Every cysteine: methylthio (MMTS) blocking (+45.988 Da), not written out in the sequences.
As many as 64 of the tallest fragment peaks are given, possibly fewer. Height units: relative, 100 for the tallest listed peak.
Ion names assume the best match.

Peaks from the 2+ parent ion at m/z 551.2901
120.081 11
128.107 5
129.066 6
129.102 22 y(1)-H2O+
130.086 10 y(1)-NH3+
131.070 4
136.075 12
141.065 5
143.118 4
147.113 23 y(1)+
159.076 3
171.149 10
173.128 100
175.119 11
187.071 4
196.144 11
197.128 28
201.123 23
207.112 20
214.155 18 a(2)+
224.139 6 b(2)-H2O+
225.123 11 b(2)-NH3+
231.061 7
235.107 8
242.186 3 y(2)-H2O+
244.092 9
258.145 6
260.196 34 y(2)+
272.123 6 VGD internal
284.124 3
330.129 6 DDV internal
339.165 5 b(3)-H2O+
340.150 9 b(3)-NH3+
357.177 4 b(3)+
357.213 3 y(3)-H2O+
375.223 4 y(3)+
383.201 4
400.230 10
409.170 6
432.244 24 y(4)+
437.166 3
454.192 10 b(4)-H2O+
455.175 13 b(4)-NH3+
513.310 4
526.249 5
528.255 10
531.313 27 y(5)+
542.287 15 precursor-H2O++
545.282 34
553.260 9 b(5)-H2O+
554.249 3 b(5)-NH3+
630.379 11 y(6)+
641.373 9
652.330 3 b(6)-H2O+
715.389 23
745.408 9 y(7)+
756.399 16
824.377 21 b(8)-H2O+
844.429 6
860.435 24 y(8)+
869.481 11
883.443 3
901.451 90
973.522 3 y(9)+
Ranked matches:
1. QLDDVVGDLK (confidence 0.99)
Bond coverage: 9 of 9 | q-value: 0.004 | Order not fixed by the main ion series: none
Likely interfering peptide: TVGEGLPSWR (2+), giving 175.119 is y(1)+; 201.123 is b(2)+; 258.145 is b(3)+; 545.282 is y(4)+; 715.389 is y(6)+; 844.429 is y(7)+; 901.451 is y(8)+

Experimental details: This one is from Marchantia polymorpha. enzyme=trypsin. The mass spectrometer used was Orbitrap Exploris 480, with HCD as the fragmentation method.